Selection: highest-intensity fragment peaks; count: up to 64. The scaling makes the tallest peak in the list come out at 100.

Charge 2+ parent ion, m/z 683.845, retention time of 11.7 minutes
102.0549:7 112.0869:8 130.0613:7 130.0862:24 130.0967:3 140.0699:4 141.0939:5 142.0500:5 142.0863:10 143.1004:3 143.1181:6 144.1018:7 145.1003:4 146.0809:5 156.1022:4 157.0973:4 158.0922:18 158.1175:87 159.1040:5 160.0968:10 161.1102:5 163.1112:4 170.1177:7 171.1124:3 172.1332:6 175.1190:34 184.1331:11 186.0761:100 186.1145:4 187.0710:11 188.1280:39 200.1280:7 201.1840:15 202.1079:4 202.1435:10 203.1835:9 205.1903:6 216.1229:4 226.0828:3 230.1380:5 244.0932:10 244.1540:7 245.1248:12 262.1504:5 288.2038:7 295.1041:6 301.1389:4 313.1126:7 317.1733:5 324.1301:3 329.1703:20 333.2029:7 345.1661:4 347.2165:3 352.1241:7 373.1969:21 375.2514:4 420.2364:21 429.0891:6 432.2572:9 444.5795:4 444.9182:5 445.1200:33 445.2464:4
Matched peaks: y1+ 175.12, y2+ 262.15, y4+ 432.26, b1+ 420.24, y1-NH3+ 158.09, y2-NH3+ 245.12, y6-NH3++ 301.14, Imm-E 102.05, Imm-R-NH3 112.09
Putative peptide: [iTRAQ8plex]-DQGGSGEGLSR
Estimated confidence: 90%
Not ruled out: none close
Elemental formula: C47[13C]7H91N18[15N]O22
Monoisotopic mass: 1365.6791 Da
Backbone bonds with an ion: 4 of 10
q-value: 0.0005
Residues the ladder does not order: Q2-E7, G8-L9

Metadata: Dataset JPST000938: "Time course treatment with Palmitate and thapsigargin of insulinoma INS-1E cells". This sample is of Rattus rattus origin. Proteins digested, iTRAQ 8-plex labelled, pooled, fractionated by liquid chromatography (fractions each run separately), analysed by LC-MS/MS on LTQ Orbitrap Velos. The proteins underwent trypsin digestion. Setup: LTQ Orbitrap Velos, HCD.